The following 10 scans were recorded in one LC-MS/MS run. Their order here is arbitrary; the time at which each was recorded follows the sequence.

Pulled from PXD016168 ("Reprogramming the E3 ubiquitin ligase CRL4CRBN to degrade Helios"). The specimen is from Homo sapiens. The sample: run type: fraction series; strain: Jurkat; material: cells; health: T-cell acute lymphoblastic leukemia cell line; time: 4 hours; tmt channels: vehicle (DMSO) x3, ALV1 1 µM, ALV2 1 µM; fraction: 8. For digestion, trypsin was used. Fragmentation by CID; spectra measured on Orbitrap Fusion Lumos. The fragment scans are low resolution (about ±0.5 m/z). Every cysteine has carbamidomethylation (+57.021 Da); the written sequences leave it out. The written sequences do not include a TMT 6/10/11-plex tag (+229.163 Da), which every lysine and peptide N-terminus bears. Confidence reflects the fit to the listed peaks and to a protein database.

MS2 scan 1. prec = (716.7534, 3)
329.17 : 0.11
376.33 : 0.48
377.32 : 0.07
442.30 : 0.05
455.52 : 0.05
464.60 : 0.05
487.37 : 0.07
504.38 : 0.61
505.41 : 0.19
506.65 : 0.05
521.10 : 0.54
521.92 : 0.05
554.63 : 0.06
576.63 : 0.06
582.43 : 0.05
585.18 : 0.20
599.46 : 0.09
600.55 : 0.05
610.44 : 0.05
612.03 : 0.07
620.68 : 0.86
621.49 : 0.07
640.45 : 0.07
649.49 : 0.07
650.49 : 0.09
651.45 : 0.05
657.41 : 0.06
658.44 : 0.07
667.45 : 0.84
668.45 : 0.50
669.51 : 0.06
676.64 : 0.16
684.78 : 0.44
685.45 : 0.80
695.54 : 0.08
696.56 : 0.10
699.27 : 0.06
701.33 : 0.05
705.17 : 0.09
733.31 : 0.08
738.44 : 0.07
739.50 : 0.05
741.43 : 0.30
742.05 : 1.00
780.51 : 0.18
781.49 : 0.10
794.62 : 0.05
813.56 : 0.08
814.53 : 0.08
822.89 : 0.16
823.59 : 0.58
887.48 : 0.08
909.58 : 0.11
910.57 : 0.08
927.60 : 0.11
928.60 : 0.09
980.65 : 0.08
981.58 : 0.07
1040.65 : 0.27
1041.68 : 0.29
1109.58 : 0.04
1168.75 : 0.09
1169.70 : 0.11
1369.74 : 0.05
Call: LQQITNIQAEIYQK
Est. probability: 0.99
Labelled peaks: [(376.33, "y1"), (377.32, "y1 M+1"), (487.37, "y2-NH3"), (504.38, "y2"), (505.41, "y2 M+1"), (521.10, "b7++"), (582.43, "b3-NH3"), (585.18, "b8++"), (599.46, "b3"), (600.55, "b3 M+1"), (620.68, "b9++"), (649.49, "y3-H2O"), (650.49, "y3-NH3"), (651.45, "y3-NH3 M+1"), (667.45, "y3"), (684.78, "b10++"), (695.54, "b4-NH3"), (741.43, "b11++"), (780.51, "y4"), (781.49, "y4 M+1"), (813.56, "b5"), (822.89, "b12++"), (909.58, "y5"), (927.60, "b6"), (980.65, "y6"), (981.58, "y6 M+1"), (1040.65, "b7"), (1168.75, "b8")]
Retention time: 161.1 min

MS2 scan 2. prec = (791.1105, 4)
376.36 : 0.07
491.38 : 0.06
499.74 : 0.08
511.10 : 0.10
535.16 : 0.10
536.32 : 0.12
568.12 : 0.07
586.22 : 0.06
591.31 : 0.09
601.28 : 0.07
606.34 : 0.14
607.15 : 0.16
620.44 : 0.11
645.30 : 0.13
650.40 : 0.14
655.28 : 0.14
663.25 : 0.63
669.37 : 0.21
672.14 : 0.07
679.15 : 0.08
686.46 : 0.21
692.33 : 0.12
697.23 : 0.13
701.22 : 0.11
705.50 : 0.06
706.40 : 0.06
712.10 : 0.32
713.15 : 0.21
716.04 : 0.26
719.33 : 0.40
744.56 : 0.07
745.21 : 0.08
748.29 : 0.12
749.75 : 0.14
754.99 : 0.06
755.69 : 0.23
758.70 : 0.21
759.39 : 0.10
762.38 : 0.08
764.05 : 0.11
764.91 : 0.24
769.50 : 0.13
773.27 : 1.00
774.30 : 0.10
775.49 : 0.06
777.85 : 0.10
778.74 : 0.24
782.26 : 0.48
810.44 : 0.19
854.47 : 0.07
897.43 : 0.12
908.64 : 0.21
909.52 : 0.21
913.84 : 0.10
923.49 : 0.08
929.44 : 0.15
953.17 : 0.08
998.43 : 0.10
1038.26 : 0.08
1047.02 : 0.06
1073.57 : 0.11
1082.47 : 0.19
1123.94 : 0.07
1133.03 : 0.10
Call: SNLETESSHQSVCTDTSATSCNCK
Est. probability: 0.99
Labelled peaks: [(376.36, "y1"), (499.74, "y6++"), (536.32, "y2"), (650.40, "y3"), (655.28, "b4-H2O"), (672.14, "b10++"), (764.91, "b12++"), (810.44, "y4"), (897.43, "y5"), (953.17, "b15++"), (998.43, "y6"), (1047.02, "b17++"), (1082.47, "b18++"), (1123.94, "b19-H2O++"), (1133.03, "b19++")]
Retention time: 24.4 min

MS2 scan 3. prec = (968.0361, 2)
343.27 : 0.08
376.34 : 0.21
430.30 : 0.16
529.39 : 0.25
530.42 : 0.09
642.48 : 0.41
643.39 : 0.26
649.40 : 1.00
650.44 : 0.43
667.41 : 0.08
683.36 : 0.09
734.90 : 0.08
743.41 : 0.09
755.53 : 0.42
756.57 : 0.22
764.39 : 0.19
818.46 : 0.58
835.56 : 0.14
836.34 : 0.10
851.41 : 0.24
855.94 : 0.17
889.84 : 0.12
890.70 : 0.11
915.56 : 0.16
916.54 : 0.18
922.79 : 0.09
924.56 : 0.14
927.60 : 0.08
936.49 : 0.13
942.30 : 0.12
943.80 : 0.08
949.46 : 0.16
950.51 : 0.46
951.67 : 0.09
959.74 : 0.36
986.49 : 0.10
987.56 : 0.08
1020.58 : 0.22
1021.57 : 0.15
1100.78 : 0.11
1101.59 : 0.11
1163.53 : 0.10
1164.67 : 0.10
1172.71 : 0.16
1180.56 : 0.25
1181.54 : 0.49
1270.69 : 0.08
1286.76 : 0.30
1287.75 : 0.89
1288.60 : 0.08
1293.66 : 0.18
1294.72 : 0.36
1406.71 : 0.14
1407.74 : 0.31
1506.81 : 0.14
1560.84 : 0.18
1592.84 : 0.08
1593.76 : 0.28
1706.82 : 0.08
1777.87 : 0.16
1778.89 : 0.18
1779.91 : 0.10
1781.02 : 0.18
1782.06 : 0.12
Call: LSVLLCANADGSEK
Est. probability: 0.99
Labelled peaks: [(343.27, "b1"), (376.34, "y1"), (430.30, "b2"), (529.39, "b3"), (530.42, "b3 M+1"), (642.48, "b4"), (649.40, "y4"), (650.44, "y4 M+1"), (755.53, "b5"), (756.57, "b5 M+1"), (764.39, "y5"), (818.46, "y6-NH3"), (835.56, "y6"), (915.56, "b6"), (949.46, "y7"), (986.49, "b7"), (1020.58, "y8"), (1021.57, "y8 M+1"), (1100.78, "b8"), (1163.53, "y9-NH3"), (1180.56, "y9"), (1286.76, "b10"), (1293.66, "y10"), (1406.71, "y11"), (1592.84, "y13")]
Retention time: 140.6 min

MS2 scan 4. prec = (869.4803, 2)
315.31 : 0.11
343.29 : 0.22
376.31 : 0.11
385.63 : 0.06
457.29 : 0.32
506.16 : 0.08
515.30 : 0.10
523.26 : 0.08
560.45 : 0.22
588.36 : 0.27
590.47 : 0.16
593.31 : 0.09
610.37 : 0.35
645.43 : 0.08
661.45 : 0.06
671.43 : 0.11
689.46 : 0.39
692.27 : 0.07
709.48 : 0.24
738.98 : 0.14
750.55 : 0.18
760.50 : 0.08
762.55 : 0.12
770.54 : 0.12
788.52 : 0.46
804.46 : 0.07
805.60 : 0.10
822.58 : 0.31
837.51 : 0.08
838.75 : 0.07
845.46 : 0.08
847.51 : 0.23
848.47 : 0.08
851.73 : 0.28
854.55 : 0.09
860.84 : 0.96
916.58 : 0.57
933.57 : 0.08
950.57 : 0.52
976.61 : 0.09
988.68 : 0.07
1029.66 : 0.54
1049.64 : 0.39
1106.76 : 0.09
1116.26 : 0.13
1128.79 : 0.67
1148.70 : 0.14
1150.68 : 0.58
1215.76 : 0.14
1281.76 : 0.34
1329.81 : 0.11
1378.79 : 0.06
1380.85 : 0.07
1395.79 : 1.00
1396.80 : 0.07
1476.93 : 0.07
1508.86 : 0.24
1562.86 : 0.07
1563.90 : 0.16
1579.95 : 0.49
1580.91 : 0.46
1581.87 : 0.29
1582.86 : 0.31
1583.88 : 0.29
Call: LNMTVQLVSNFSR
Est. probability: 0.99
Labelled peaks: [(315.31, "a1"), (343.29, "b1"), (457.29, "b2"), (523.26, "y4"), (560.45, "a3"), (588.36, "b3"), (593.31, "y5-NH3"), (610.37, "y5"), (661.45, "a4"), (671.43, "b4-H2O"), (689.46, "b4"), (692.27, "y6-NH3"), (709.48, "y6"), (760.50, "a5"), (770.54, "b5-H2O"), (788.52, "b5"), (804.46, "y7-H2O"), (822.58, "y7"), (860.84, "precursor-H2O++"), (916.58, "b6"), (933.57, "y8-NH3"), (950.57, "y8"), (1029.66, "b7"), (1049.64, "y9"), (1128.79, "b8"), (1150.68, "y10"), (1215.76, "b9"), (1281.76, "y11"), (1329.81, "b10"), (1378.79, "y12-NH3"), (1395.79, "y12"), (1396.80, "y12 M+1"), (1476.93, "b11"), (1563.90, "b12")]
Retention time: 172.5 min

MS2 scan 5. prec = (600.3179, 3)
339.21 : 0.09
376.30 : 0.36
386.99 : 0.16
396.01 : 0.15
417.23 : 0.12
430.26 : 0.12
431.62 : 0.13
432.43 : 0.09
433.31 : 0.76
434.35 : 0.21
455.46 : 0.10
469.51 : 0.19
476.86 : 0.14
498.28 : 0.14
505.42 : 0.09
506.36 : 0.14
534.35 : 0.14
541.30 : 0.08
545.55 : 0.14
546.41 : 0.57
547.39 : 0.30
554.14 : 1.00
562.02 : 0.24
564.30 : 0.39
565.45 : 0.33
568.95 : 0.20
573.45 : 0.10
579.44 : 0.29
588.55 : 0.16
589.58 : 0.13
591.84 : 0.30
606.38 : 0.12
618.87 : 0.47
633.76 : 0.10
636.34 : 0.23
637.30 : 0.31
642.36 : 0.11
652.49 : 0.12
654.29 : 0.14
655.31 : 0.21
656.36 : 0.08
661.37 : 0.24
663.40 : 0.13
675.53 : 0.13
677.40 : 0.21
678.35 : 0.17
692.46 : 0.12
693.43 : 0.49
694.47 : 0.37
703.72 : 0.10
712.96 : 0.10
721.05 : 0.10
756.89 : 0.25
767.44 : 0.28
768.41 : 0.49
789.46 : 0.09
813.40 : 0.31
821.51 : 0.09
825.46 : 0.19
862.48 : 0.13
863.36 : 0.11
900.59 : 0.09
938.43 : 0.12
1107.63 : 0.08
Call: QTFSPFGQIM[Oxidation]EIR
Est. probability: 0.99
Labelled peaks: [(417.23, "y3"), (469.51, "b6++"), (505.42, "y8++"), (554.14, "y9++"), (562.02, "b8++"), (564.30, "y4"), (606.38, "b3"), (677.40, "y5"), (693.43, "b4"), (813.40, "b12++"), (862.48, "y7")]
Retention time: 140.3 min

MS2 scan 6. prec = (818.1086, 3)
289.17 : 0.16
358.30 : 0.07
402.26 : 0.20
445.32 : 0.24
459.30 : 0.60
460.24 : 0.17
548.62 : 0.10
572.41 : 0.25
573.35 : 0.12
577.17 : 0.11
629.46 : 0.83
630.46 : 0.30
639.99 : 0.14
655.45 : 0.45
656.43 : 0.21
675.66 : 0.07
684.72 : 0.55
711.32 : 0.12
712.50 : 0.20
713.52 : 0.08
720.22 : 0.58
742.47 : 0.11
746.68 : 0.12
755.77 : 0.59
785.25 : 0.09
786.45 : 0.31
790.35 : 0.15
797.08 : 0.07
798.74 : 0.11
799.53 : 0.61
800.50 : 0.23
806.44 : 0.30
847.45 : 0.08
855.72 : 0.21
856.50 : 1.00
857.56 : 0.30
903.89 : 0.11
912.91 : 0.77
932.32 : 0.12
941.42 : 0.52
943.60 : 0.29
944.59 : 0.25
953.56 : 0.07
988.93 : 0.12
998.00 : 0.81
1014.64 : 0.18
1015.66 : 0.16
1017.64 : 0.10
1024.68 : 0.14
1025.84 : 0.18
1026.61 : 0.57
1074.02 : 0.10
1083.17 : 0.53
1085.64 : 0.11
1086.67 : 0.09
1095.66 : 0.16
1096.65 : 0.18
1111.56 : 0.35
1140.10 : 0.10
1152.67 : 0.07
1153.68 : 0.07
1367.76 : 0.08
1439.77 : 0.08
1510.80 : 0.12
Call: GASPLGPGSAAGSGAAASGGLGLGLGGR
Est. probability: 0.99
Labelled peaks: [(289.17, "y3"), (358.30, "b2"), (402.26, "y4"), (445.32, "b3"), (459.30, "y5"), (460.24, "y5 M+1"), (572.41, "y6"), (573.35, "y6 M+1"), (629.46, "y7"), (630.46, "y7 M+1"), (639.99, "b14-H2O++"), (655.45, "b5"), (656.43, "b5 M+1"), (675.66, "b15-H2O++"), (684.72, "b15++"), (712.50, "b6"), (713.52, "b6 M+1"), (720.22, "b16++"), (742.47, "y8"), (746.68, "b17-H2O++"), (755.77, "b17++"), (799.53, "y9"), (800.50, "y9 M+1"), (856.50, "y10"), (857.56, "y10 M+1"), (912.91, "b21++"), (941.42, "b22++"), (943.60, "y11"), (953.56, "b9"), (998.00, "b23++"), (1014.64, "y12"), (1024.68, "b10"), (1085.64, "y13"), (1086.67, "y13 M+1"), (1095.66, "b11"), (1111.56, "b26++"), (1140.10, "b27++"), (1152.67, "b12"), (1367.76, "b15")]
Retention time: 114.0 min

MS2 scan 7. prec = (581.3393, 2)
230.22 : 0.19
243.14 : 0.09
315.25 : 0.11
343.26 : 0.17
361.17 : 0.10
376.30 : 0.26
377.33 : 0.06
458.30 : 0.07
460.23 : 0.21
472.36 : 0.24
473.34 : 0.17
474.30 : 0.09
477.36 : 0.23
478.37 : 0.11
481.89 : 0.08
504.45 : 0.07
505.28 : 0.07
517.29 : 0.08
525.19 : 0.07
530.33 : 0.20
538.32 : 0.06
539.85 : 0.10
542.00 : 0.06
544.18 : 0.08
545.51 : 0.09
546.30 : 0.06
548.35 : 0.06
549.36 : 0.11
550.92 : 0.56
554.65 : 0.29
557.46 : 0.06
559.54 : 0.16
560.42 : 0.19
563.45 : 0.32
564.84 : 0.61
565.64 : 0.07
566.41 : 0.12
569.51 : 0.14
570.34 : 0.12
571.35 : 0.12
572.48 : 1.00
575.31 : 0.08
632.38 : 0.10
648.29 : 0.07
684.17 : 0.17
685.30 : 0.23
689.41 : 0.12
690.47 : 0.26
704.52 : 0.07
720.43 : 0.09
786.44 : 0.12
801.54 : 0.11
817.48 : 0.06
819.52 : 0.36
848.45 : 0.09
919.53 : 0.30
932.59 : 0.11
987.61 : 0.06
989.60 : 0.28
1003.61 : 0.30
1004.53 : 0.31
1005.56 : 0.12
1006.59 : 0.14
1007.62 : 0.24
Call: LDLLTSDR
Est. probability: 0.98
Labelled peaks: [(315.25, "a1"), (343.26, "b1"), (458.30, "b2"), (460.23, "y4-H2O"), (572.48, "precursor-H2O++"), (704.52, "y6"), (819.52, "y7"), (987.61, "b7")]
Retention time: 31.1 min

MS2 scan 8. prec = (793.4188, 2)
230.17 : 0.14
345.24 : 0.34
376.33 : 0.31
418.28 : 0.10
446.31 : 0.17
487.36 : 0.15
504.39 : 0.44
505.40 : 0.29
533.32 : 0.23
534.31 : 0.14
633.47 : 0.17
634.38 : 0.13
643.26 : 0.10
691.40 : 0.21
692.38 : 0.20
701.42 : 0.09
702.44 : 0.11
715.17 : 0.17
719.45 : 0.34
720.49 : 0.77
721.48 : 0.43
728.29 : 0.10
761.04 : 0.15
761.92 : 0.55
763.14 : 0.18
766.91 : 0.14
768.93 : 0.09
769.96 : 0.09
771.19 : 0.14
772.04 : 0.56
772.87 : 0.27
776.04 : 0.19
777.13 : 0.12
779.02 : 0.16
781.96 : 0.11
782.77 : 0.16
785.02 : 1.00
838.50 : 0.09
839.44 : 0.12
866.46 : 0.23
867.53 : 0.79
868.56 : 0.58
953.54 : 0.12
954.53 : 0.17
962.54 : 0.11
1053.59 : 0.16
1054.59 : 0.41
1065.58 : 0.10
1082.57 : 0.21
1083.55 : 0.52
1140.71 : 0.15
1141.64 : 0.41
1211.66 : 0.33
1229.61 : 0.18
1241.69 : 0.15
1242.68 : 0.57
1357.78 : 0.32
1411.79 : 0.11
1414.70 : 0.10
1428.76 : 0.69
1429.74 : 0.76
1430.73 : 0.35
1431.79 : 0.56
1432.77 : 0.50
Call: DTSWFSEQK
Est. probability: 0.99
Labelled peaks: [(345.24, "b1"), (376.33, "y1"), (418.28, "a2"), (446.31, "b2"), (487.36, "y2-NH3"), (504.39, "y2"), (533.32, "b3"), (633.47, "y3"), (691.40, "a4"), (701.42, "b4-H2O"), (702.44, "y4-H2O"), (719.45, "b4"), (720.49, "y4"), (721.48, "y4 M+1"), (838.50, "a5"), (866.46, "b5"), (867.53, "y5"), (953.54, "b6"), (1053.59, "y6"), (1082.57, "b7"), (1140.71, "y7"), (1241.69, "y8")]
Retention time: 85.9 min

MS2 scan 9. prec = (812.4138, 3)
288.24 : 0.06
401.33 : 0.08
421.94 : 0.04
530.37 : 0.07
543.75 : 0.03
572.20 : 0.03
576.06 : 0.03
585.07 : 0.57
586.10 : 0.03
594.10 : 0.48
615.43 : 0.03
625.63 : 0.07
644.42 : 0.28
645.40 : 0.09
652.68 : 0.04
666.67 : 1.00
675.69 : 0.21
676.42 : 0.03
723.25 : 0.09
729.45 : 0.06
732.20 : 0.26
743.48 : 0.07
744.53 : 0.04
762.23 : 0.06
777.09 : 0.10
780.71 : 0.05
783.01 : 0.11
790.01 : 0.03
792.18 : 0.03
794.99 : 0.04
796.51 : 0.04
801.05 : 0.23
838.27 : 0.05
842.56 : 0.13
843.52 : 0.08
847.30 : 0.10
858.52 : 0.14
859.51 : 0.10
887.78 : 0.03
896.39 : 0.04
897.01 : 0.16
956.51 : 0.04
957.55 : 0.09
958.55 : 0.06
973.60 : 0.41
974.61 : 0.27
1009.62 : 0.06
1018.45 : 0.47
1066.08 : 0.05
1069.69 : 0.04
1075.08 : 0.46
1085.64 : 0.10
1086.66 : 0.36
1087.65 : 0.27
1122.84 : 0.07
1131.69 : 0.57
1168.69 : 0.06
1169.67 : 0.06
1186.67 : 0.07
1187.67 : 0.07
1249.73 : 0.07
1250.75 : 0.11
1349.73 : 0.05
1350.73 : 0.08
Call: QEQNLDQTYLDDVNEIIR
Est. probability: 0.99
Labelled peaks: [(288.24, "y2"), (401.33, "y3"), (530.37, "y4"), (594.10, "b8++"), (615.43, "b3"), (625.63, "y10++"), (644.42, "y5"), (645.40, "y5 M+1"), (666.67, "b9-H2O++"), (675.69, "b9++ or y11++"), (729.45, "b4"), (732.20, "b10++"), (743.48, "y6"), (744.53, "y6 M+1"), (842.56, "b5"), (843.52, "b5 M+1"), (847.30, "b12++"), (858.52, "y7"), (859.51, "y7 M+1"), (956.51, "y8-NH3"), (957.55, "b6"), (958.55, "b6 M+1"), (973.60, "y8"), (974.61, "y8 M+1"), (1018.45, "b15++"), (1085.64, "b7"), (1086.66, "y9"), (1087.65, "y9 M+1"), (1168.69, "b8-H2O"), (1169.67, "b8-NH3"), (1186.67, "b8"), (1249.73, "y10"), (1349.73, "b9"), (1350.73, "y11")]
Retention time: 166.6 min

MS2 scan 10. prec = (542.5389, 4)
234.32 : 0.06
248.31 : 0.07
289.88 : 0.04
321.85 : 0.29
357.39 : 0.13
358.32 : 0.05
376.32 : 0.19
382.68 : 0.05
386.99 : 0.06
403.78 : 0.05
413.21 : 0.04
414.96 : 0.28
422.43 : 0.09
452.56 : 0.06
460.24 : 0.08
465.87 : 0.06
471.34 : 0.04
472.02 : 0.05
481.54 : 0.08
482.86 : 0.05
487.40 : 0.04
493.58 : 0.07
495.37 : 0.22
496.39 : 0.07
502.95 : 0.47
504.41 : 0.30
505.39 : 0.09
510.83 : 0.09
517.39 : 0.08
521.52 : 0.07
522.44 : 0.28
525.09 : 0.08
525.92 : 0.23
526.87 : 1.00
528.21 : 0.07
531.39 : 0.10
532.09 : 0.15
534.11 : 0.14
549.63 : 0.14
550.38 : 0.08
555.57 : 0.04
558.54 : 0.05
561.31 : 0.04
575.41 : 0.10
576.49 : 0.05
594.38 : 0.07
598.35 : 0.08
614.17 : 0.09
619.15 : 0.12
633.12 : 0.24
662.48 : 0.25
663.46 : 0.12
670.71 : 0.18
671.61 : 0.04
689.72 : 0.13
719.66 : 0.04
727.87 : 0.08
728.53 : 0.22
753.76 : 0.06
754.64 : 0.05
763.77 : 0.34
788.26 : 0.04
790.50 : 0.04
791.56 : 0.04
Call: QHM[Oxidation]ADLEGHLQSAQK
Est. probability: 0.99
Labelled peaks: [(321.85, "b3++"), (357.39, "b4++"), (376.32, "y1"), (414.96, "b5++"), (471.34, "b6++"), (487.40, "y2-NH3"), (495.37, "b2"), (496.39, "b2 M+1"), (502.95, "b11+++"), (504.41, "y2"), (505.39, "y2 M+1"), (526.87, "b7-H2O++"), (549.63, "y8++"), (575.41, "y3"), (614.17, "y9++"), (633.12, "b9++"), (662.48, "y4"), (663.46, "y4 M+1"), (670.71, "y10++"), (689.72, "b10++"), (763.77, "y12++"), (790.50, "y5")]
Retention time: 22.1 min